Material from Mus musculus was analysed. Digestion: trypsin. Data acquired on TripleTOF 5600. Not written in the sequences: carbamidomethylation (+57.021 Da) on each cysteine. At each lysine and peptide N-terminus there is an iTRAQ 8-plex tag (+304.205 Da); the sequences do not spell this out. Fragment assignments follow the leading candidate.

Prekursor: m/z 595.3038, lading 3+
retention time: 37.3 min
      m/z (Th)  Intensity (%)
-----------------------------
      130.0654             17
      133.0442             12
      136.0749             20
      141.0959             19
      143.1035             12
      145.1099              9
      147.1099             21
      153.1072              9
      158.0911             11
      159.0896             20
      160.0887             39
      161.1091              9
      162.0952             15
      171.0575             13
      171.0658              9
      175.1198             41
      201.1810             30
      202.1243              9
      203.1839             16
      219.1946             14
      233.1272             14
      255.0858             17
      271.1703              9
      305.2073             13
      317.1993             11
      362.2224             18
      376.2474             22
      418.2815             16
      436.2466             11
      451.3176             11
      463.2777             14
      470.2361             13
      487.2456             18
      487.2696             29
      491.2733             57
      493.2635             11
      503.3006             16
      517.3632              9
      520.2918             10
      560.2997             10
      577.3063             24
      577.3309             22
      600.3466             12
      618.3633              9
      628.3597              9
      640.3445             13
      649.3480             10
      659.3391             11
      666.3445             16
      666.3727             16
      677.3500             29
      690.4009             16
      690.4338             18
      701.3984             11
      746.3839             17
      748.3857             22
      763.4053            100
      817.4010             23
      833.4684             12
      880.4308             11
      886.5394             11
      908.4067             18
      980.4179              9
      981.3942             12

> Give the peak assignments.
175.1198 y1 +R, 503.3006 y4 +SQL, 666.3445 y5 +Y, 763.4053 y6 +P, 491.2733 b2 +GE, 677.3500 b3 +W, 748.3857 b4 +A, 908.4067 b5 +C, 158.0911 y1-NH3, 271.1703 y2-NH3, 746.3839 y6-NH3, 659.3391 b3-H2O, 463.2777 a2, 649.3480 a3, 136.0749 Y immonium, 159.0896 W immonium

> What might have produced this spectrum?
GEWACIPYSQLR 99%

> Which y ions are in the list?
y1, y4, y5 and y6.

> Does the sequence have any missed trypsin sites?
Count: 0.

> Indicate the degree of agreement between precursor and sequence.
Theory gives m/z 595.3083; the error is then -7.5 ppm.

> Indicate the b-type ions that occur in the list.
b2, b3, b4 and b5.